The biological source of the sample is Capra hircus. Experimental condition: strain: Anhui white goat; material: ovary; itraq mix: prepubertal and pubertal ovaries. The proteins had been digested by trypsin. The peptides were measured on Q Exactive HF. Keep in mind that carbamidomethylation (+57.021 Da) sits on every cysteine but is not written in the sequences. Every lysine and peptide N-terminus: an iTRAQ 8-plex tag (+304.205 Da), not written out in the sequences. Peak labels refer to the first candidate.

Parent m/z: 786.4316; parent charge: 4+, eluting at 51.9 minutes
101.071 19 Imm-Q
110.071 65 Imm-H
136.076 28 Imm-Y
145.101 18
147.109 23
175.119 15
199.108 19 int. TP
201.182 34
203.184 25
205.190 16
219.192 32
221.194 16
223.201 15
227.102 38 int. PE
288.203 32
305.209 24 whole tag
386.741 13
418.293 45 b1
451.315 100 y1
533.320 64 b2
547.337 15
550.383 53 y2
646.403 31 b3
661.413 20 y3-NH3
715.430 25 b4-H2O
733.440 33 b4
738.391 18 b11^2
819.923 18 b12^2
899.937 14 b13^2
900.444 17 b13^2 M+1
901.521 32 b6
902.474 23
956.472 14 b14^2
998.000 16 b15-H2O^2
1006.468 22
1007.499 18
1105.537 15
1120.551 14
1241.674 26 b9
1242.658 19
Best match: IDISPAPENPHYCLTPELLQVK [confident, 99%]
Elemental formula: C128[13C]14H228N34[15N]2O41S; Share of listed intensity explained: 66%; Bonds covered: 12 of 21; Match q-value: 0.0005; Precursor neutral mass: 3141.697 Da; Residues whose order the peaks leave open: P5-A6, P7-N9, P10-H11, T15-Q20